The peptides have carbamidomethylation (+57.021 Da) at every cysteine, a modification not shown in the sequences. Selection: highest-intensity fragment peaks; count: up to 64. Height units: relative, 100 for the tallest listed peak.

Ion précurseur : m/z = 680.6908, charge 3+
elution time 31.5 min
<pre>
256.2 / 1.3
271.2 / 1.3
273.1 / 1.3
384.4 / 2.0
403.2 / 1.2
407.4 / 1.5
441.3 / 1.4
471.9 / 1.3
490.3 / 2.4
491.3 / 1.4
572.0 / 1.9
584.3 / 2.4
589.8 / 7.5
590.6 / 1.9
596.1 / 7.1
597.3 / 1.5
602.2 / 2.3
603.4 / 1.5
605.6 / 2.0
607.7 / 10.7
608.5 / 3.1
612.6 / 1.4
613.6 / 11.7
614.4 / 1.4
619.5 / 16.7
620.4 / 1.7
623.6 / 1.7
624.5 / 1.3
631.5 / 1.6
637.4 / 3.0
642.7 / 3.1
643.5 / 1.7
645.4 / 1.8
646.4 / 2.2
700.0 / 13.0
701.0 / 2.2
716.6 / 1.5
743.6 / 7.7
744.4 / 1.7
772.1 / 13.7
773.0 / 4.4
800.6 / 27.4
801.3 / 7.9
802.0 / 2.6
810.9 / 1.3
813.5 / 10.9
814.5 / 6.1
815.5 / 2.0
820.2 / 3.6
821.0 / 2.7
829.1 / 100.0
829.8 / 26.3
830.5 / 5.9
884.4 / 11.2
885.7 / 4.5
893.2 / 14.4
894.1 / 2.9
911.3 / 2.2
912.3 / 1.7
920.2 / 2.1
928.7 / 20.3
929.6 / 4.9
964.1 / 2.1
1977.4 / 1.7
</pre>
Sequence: LAAQGGGSGGAANSKPLLSGGNR (0.99)
PTMs: none
Monoisotopic mass: 2039.0508 Da
Error: -0.1 ppm
Share of listed intensity explained: 60%
Protein: Putative ras-related protein RAB1A (C4B63_45g134, A0A2V2V7W0)
Organism: Trypanosoma cruzi
Order not shown by the fragments: A12-K15, P16-L18, S19-R23
Annotation:
  490.3 y(5)
  607.7 y(12)²⁺
  619.5 y(21)³⁺
  642.7 y(13)²⁺
  700.0 y(15)²⁺
  743.6 y(16)²⁺
  772.1 y(17)²⁺
  800.6 y(18)²⁺
  813.5 y(8)
  814.5 y(8) isotope
  829.1 y(19)²⁺
  893.2 y(20)²⁺
  928.7 y(21)²⁺
  964.1 y(22)²⁺

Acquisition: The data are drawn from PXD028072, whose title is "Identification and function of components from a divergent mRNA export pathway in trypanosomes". The specimen is from Trypanosoma cruzi Dm28c. The protease used was trypsin. Measured on LTQ Orbitrap XL ETD. The fragment scans are low resolution (about ±0.5 m/z).